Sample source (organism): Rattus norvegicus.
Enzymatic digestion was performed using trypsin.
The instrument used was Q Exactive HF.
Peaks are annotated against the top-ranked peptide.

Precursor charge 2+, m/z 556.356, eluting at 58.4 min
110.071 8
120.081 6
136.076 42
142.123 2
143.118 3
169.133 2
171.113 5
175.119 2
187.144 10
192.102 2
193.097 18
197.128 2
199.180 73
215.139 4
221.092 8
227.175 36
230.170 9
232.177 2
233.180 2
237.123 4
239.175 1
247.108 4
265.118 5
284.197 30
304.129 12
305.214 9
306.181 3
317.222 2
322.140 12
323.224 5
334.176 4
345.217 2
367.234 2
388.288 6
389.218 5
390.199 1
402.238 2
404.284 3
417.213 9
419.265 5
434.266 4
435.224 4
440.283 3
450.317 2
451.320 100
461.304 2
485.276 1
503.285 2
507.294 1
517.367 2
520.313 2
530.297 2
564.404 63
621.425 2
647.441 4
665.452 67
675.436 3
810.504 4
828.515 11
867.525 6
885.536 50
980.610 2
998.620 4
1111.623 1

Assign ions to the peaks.
136.076	immonium Y
143.118	internal LG-CO
171.113	internal LG
187.144	internal TL-CO
193.097	internal GY-CO
197.128	internal TL-H2O
199.180	a2
215.139	internal TL
221.092	internal GY
227.175	b2
237.123	internal YT-CO
247.108	internal YT-H2O
265.118	internal YT
284.197	b3
304.129	internal GYT-H2O
305.214	intact tag
322.140	internal GYT
334.176	internal LGY
434.266	y5-H2O++
435.224	internal LGYT
451.320	y1
530.297	b5-H2O
564.404	y2
647.441	y3-H2O
665.452	y3
810.504	y4-H2O
828.515	y4
867.525	y5-H2O
885.536	y5
980.610	y6-H2O
998.620	y6

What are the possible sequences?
{"ILGYTLK(tmtpro)": "99%"}